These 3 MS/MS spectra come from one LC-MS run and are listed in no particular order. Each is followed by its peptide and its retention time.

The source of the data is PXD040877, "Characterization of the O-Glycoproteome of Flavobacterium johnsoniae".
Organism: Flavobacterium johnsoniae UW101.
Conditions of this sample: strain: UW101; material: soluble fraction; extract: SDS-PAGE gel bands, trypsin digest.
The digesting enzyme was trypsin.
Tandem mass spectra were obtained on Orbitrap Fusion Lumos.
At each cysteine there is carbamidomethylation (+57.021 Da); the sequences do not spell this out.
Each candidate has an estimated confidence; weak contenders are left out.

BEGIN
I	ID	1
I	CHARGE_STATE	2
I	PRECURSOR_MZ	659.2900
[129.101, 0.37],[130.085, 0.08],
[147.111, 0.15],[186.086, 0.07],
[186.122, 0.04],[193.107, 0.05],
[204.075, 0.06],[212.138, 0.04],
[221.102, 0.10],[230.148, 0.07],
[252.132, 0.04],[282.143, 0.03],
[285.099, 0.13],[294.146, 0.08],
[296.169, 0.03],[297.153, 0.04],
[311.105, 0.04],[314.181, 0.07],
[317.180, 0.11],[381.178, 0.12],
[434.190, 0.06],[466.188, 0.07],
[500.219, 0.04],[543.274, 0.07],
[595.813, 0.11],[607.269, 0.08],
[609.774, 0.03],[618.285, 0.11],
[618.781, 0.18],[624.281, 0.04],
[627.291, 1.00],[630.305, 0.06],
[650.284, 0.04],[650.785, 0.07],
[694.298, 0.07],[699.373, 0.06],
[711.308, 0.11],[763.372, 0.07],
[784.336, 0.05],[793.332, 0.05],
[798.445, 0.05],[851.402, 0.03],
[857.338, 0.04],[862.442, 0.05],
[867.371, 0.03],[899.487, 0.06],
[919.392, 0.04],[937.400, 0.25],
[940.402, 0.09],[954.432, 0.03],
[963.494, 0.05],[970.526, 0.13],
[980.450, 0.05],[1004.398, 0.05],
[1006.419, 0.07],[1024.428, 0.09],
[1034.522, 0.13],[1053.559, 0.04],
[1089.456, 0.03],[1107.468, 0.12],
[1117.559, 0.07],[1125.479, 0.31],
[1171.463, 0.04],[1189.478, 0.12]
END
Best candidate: KGQFM[Dioxidation]SPESM[Oxidation]K
Probability: 90%
Fragment matches: 129.101 -> y1-H2O, 130.085 -> y1-NH3, 147.111 -> y1, 186.122 -> b2, 230.148 -> y2-CH4SO, 294.146 -> y2, 296.169 -> b3-H2O, 297.153 -> b3-NH3, 314.181 -> b3, 317.180 -> y3-CH4SO, 381.178 -> y3, 543.274 -> y5-CH4SO, 607.269 -> y5, 624.281 -> b5, 627.291 -> precursor-CH4SO^2, 630.305 -> y6-CH4SO, 650.284 -> precursor-H2O^2, 694.298 -> y6, 711.308 -> b6, 793.332 -> y7-CH4SO, 857.338 -> y7, 919.392 -> b8-H2O, 937.400 -> b8, 940.402 -> y8-CH4SO, 1004.398 -> y8, 1006.419 -> b9-H2O, 1024.428 -> b9, 1107.468 -> b10-CH4SO, 1125.479 -> y10-CH4SO, 1171.463 -> b10, 1189.478 -> y10
Recorded at 18.8 min

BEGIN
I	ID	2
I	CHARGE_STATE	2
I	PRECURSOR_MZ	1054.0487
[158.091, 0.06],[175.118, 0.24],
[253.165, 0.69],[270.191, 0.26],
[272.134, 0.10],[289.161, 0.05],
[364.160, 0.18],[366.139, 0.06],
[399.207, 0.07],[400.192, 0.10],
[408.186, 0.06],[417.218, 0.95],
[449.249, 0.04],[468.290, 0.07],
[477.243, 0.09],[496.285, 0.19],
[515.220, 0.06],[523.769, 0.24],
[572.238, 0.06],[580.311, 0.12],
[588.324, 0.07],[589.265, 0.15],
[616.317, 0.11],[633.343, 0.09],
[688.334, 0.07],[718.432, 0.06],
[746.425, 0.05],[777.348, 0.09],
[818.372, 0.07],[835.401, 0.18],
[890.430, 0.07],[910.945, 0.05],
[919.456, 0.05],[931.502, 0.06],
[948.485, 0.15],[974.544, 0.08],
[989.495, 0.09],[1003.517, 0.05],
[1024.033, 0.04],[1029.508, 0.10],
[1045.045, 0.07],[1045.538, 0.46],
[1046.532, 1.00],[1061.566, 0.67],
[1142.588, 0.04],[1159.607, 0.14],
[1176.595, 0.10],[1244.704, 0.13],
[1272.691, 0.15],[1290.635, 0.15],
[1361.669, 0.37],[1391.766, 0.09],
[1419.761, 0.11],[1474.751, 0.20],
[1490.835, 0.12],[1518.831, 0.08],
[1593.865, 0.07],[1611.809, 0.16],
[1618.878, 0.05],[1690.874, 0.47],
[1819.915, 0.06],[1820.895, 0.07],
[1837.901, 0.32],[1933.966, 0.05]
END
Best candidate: LRPEHIANDIIFVGDQNR
Probability: 99%
Fragment matches: 158.091 -> y1-NH3, 175.118 -> y1, 253.165 -> b2-NH3, 270.191 -> b2, 272.134 -> y2-NH3, 289.161 -> y2, 364.160 -> internal-PEH, 399.207 -> y3-H2O, 400.192 -> y3-NH3, 417.218 -> y3, 468.290 -> a4, 477.243 -> internal-PEHI, 496.285 -> b4, 515.220 -> y4-NH3, 523.769 -> b9^2, 572.238 -> y5-NH3, 580.311 -> b10^2, 589.265 -> y5, 616.317 -> b5-NH3, 633.343 -> b5, 688.334 -> y6, 718.432 -> a6, 746.425 -> b6, 818.372 -> y7-NH3, 835.401 -> y7, 910.945 -> y16-NH3^2, 919.456 -> y16^2, 931.502 -> b8, 948.485 -> y8, 1029.508 -> b9-NH3, 1045.045 -> precursor-H2O^2, 1045.538 -> precursor-NH3^2, 1046.532 -> b9, 1061.566 -> y9, 1142.588 -> b10-NH3, 1159.607 -> b10, 1176.595 -> y10, 1244.704 -> a11, 1272.691 -> b11, 1290.635 -> y11, 1361.669 -> y12, 1391.766 -> a12, 1419.761 -> b12, 1474.751 -> y13, 1490.835 -> a13, 1518.831 -> b13, 1611.809 -> y14, 1690.874 -> b15, 1820.895 -> y16-NH3, 1837.901 -> y16
Recorded at 31.5 min

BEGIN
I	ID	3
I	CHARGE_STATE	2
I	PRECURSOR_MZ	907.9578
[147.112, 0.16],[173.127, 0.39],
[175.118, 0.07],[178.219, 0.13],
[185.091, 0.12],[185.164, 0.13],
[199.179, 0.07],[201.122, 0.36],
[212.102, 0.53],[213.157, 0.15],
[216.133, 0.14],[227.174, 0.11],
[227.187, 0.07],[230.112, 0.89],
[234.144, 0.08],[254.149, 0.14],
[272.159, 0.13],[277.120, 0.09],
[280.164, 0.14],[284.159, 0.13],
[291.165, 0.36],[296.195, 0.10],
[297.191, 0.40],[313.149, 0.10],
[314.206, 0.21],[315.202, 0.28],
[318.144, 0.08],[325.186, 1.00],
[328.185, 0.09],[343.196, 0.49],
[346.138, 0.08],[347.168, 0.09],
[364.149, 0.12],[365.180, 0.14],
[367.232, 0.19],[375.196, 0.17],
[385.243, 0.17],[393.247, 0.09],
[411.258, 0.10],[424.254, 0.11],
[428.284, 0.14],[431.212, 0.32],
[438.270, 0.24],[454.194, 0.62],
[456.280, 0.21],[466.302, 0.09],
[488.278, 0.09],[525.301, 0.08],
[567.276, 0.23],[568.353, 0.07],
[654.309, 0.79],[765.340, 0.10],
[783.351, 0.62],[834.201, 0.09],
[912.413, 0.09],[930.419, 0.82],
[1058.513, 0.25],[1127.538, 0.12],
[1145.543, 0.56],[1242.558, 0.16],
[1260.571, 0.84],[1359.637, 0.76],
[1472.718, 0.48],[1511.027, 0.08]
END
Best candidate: AASILVDSKFESIM[Dioxidation]GSK
Probability: 90%
Fragment matches: 147.112 -> y1, 173.127 -> internal-SI-CO, 185.164 -> internal-LV-CO, 199.179 -> internal-IL-CO, 201.122 -> internal-SI, 212.102 -> b3-H2O, 213.157 -> internal-LV, 216.133 -> y2-H2O, 227.174 -> internal-IL, 230.112 -> b3, 234.144 -> y2, 254.149 -> internal-ASI-H2O, 272.159 -> internal-ASI, 277.120 -> internal-IM[Dioxidation], 291.165 -> y3, 296.195 -> internal-SIL-H2O, 314.206 -> internal-SIL, 315.202 -> a4, 325.186 -> b4-H2O, 328.185 -> internal-LVD, 343.196 -> b4, 346.138 -> internal-FES-H2O, 364.149 -> internal-FES, 385.243 -> internal-ASIL, 428.284 -> a5, 438.270 -> b5-H2O, 454.194 -> y4, 456.280 -> b5, 567.276 -> y5, 654.309 -> y6, 765.340 -> y7-H2O, 783.351 -> y7, 912.413 -> y8-H2O, 930.419 -> y8, 1058.513 -> y9, 1127.538 -> y10-H2O, 1145.543 -> y10, 1242.558 -> y11-H2O, 1260.571 -> y11, 1359.637 -> y12, 1472.718 -> y13
Recorded at 32.0 min